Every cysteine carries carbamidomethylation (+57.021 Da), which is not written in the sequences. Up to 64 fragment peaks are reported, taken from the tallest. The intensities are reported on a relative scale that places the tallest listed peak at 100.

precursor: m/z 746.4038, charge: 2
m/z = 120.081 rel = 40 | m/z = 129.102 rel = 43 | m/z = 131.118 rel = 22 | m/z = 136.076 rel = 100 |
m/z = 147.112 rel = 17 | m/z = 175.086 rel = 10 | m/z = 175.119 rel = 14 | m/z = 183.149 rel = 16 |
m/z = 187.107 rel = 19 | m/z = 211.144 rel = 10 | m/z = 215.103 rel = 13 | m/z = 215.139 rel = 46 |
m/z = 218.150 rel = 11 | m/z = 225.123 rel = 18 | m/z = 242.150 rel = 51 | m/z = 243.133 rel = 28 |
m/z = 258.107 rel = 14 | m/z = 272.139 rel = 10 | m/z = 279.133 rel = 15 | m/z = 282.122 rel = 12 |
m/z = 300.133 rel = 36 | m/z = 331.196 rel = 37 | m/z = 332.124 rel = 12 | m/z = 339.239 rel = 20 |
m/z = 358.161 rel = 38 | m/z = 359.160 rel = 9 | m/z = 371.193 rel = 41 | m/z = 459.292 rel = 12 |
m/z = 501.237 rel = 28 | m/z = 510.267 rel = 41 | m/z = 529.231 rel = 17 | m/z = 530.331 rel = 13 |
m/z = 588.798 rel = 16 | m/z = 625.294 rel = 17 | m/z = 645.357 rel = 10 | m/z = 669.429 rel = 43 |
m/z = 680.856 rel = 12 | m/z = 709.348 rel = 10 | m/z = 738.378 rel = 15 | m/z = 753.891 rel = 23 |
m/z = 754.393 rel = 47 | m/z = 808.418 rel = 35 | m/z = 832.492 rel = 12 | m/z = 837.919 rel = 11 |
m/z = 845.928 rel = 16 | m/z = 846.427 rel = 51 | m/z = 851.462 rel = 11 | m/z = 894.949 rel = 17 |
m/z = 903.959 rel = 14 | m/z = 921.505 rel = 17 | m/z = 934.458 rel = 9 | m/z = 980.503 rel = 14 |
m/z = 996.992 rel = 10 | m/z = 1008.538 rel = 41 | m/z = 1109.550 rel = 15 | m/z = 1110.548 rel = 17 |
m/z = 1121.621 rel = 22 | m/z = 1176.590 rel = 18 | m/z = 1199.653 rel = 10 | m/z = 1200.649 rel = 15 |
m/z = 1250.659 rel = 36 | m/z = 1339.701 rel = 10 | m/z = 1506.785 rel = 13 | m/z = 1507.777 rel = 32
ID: IQELSIYDQALAK (confidence 99%)
Mass error: -3.4 ppm
Share of listed intensity explained: 32%
Cleavages seen: 9 of 12
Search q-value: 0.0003
Source protein: Deoxyribose-phosphate aldolase (deoC, D8DXN3)
Location: 25-37
Residues the ladder does not order: I1-Q2, Q9-L11
Matched peaks:
m/z = 120.081 rel = 40 assignment = unassigned | m/z = 129.102 rel = 43 assignment = y1-H2O | m/z = 131.118 rel = 22 assignment = unassigned | m/z = 136.076 rel = 100 assignment = immonium Y |
m/z = 147.112 rel = 17 assignment = y1 | m/z = 175.086 rel = 10 assignment = unassigned | m/z = 175.119 rel = 14 assignment = unassigned | m/z = 183.149 rel = 16 assignment = unassigned |
m/z = 187.107 rel = 19 assignment = unassigned | m/z = 211.144 rel = 10 assignment = unassigned | m/z = 215.103 rel = 13 assignment = unassigned | m/z = 215.139 rel = 46 assignment = unassigned |
m/z = 218.150 rel = 11 assignment = y2 | m/z = 225.123 rel = 18 assignment = b2-NH3 | m/z = 242.150 rel = 51 assignment = b2 | m/z = 243.133 rel = 28 assignment = unassigned |
m/z = 258.107 rel = 14 assignment = unassigned | m/z = 272.139 rel = 10 assignment = unassigned | m/z = 279.133 rel = 15 assignment = unassigned | m/z = 282.122 rel = 12 assignment = unassigned |
m/z = 300.133 rel = 36 assignment = unassigned | m/z = 331.196 rel = 37 assignment = unassigned | m/z = 332.124 rel = 12 assignment = unassigned | m/z = 339.239 rel = 20 assignment = unassigned |
m/z = 358.161 rel = 38 assignment = unassigned | m/z = 359.160 rel = 9 assignment = unassigned | m/z = 371.193 rel = 41 assignment = b3 | m/z = 459.292 rel = 12 assignment = unassigned |
m/z = 501.237 rel = 28 assignment = unassigned | m/z = 510.267 rel = 41 assignment = unassigned | m/z = 529.231 rel = 17 assignment = unassigned | m/z = 530.331 rel = 13 assignment = y5 |
m/z = 588.798 rel = 16 assignment = unassigned | m/z = 625.294 rel = 17 assignment = unassigned | m/z = 645.357 rel = 10 assignment = y6 | m/z = 669.429 rel = 43 assignment = unassigned |
m/z = 680.856 rel = 12 assignment = y12-H2O++ | m/z = 709.348 rel = 10 assignment = unassigned | m/z = 738.378 rel = 15 assignment = unassigned | m/z = 753.891 rel = 23 assignment = unassigned |
m/z = 754.393 rel = 47 assignment = unassigned | m/z = 808.418 rel = 35 assignment = y7 | m/z = 832.492 rel = 12 assignment = unassigned | m/z = 837.919 rel = 11 assignment = unassigned |
m/z = 845.928 rel = 16 assignment = unassigned | m/z = 846.427 rel = 51 assignment = unassigned | m/z = 851.462 rel = 11 assignment = unassigned | m/z = 894.949 rel = 17 assignment = unassigned |
m/z = 903.959 rel = 14 assignment = unassigned | m/z = 921.505 rel = 17 assignment = y8 | m/z = 934.458 rel = 9 assignment = unassigned | m/z = 980.503 rel = 14 assignment = unassigned |
m/z = 996.992 rel = 10 assignment = unassigned | m/z = 1008.538 rel = 41 assignment = y9 | m/z = 1109.550 rel = 15 assignment = unassigned | m/z = 1110.548 rel = 17 assignment = unassigned |
m/z = 1121.621 rel = 22 assignment = y10 | m/z = 1176.590 rel = 18 assignment = unassigned | m/z = 1199.653 rel = 10 assignment = unassigned | m/z = 1200.649 rel = 15 assignment = unassigned |
m/z = 1250.659 rel = 36 assignment = y11 | m/z = 1339.701 rel = 10 assignment = unassigned | m/z = 1506.785 rel = 13 assignment = unassigned | m/z = 1507.777 rel = 32 assignment = unassigned
Probable co-eluting peptide: IGYDDNGNSVGFYYPIKPSK/3 at m/z 745.36, with y3 331.196, y4 459.292, y6 669.429, y7 832.492, y10 1199.653

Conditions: Source species: Segatella baroniae B14. Sample details: strain: B14; material: cells; medium: M2-B. Enzymatic digestion was performed using trypsin. The instrument in this experiment was Q Exactive HF; ions were fragmented by HCD.